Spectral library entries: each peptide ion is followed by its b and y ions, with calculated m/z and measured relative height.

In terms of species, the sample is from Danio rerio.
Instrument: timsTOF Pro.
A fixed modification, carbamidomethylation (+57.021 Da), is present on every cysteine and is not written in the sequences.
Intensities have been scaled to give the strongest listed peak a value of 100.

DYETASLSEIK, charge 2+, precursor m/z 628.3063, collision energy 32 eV
260.197 30 y2+
279.098 34 b2+
389.239 22 y3+
408.140 45 b3+
476.271 100 y4+
509.188 31 b4+
580.225 28 b5+
589.356 49 y5+
667.257 23 b6+
676.388 66 y6+
747.425 81 y7+
780.341 25 b7+
848.472 94 y8+
977.515 35 y9+
1109.500 31 b10+

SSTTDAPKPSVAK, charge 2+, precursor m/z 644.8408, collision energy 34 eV
218.150 63 y2+
317.218 18 y3+
404.250 40 y4+
492.194 37 b5+
501.303 61 y5+
563.231 48 b6+
629.398 12 y6+
660.284 33 b7+
726.451 100 y7+
788.378 27 b8+
797.488 82 y8+
912.515 55 y9+
972.463 8 b10+
1013.563 32 y10+
1071.532 18 b11+
1114.610 25 y11+
1142.569 32 b12+

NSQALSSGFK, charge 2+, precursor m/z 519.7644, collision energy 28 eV
294.181 4 y2+
330.141 19 b3+
351.203 14 y3+
401.178 18 b4+
438.235 20 y4+
514.262 21 b5+
525.267 100 y5+
601.294 19 b6+
638.351 48 y6+
709.388 45 y7+
837.446 17 y8+
924.479 6 y9+

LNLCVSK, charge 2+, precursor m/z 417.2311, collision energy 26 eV
228.134 62 b2+
234.145 38 y2+
333.213 61 y3+
341.218 67 b3+
493.244 58 y4+
501.249 29 b4+
606.328 100 y5+
687.349 39 b6+
720.371 69 y6+

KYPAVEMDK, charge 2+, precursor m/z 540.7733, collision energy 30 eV
262.140 15 y2+
292.166 19 b2+
393.180 27 y3+
460.255 3 b4+
522.223 37 y4+
559.324 4 b5+
621.291 29 y5+
688.366 15 b6+
692.328 26 y6+
789.381 100 y7+
934.434 3 b8+
952.444 23 y8+

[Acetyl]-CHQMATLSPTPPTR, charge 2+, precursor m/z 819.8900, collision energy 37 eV
373.219 12 y3+
468.166 34 b3+
470.272 10 y4+
571.320 40 y5+
755.405 27 y7+
868.489 100 y8+
969.536 57 y9+
1040.573 34 y10+

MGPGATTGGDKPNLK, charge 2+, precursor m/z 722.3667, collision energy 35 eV
260.197 15 y2+
286.122 17 b3+
343.143 18 b4+
374.240 22 y3+
414.181 22 b5+
471.293 100 y4+
515.228 24 b6+
599.388 17 y5+
616.276 24 b7+
673.297 13 b8+
714.414 14 y6+
730.319 21 b9+
771.436 17 y7+
828.457 63 y8+
845.346 16 b10+
929.505 24 y9+
973.441 9 b11+
1030.553 31 y10+
1070.494 19 b12+
1101.590 9 y11+
1158.611 13 y12+
1184.536 8 b13+
1255.664 4 y13+
1312.686 4 y14+

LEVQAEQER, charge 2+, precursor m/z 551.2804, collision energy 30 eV
243.134 28 b2+
304.162 23 y2+
342.202 11 b3+
432.220 24 y3+
470.261 23 b4+
541.298 15 b5+
561.263 55 y4+
632.300 100 y5+
760.358 91 y6+
859.427 44 y7+
988.469 31 y8+